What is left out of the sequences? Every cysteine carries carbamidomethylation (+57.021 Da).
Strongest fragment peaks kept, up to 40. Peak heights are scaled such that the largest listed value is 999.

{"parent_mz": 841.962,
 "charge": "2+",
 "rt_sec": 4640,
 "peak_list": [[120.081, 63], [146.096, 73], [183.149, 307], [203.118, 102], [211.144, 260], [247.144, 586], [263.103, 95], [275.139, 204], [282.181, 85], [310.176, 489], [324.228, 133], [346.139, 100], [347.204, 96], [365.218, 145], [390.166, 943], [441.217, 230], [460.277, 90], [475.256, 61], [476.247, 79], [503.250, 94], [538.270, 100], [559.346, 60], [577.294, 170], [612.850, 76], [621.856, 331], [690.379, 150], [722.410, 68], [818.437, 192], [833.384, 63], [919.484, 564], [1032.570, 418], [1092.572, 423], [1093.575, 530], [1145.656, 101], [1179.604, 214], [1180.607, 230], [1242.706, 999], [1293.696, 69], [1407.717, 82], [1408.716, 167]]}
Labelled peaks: 347.20 (y3 +TAR), 476.25 (y4 +E), 577.29 (y5 +T), 690.38 (y6 +I), 818.44 (y7 +Q), 919.48 (y8 +T), 1032.57 (y9 +L), 1145.66 (y10 +L), 1242.71 (y11 +P), 621.86 (y11++), 310.18 (b3 +(pyro)-QVV), 441.22 (b4 +M), 538.27 (b5 +P), 612.85 (y11-H2O++), 282.18 (a3), 183.15 (internal PL-CO), 211.14 (internal PL), 324.23 (internal PLL)
Sequence: (pyro)-QVVMPLLTQITETAR - 99%
Calculated monoisotopic mass: 1681.9073 Da | Matched intensity: 52% | Bonds covered: 10 of 14 | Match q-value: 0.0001 | Protein: Shikimate dehydrogenase (NADP(+)) (aroE, P74591)

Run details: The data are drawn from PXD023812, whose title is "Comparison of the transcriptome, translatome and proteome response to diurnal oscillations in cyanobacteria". Sample source (organism): Synechocystis sp. PCC 6803 substr. GT-I. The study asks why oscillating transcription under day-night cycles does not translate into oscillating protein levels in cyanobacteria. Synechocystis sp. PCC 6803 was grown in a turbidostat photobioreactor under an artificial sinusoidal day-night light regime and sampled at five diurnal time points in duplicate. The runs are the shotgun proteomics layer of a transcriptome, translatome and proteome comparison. Recorded for this sample: strain: PCC 6803 substrain GT-I; material: cells; medium: BG-11; setting: turbidostat photobioreactor, artificial day-night light regime, 7% CO2. Cleavage enzyme: trypsin. These are HCD spectra acquired on Q Exactive HF.